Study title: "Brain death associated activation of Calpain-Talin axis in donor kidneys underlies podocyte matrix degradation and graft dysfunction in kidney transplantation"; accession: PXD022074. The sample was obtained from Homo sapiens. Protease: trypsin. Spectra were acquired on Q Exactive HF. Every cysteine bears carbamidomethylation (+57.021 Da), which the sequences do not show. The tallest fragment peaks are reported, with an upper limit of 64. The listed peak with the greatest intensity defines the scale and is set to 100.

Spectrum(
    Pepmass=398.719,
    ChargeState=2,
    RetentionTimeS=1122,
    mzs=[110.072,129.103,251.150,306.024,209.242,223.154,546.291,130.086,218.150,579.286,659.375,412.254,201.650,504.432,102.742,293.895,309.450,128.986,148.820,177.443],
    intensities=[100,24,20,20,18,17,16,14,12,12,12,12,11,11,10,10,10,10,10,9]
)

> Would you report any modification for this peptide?
No, nothing to report.

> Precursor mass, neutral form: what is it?
795.423 Da, which is the difference m/z − 1.00728 multiplied by 2.

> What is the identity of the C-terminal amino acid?
That is lysine (K).

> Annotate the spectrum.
{"218.15": "y2", "546.29": "y5", "659.38": "y6", "251.15": "b2", "579.29": "b5", "129.10": "y1-H2O", "130.09": "y1-NH3", "223.15": "a2", "110.07": "immonium H"}

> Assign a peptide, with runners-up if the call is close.
HLAQEAK, fairly high, 95%

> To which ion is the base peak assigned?
m/z 110.072: immonium H, the immonium ion of histidine.

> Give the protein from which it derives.
Inositol 1,4,5-trisphosphate-gated calcium channel ITPR2 (ITPR2, Q14571), residues 711 to 717.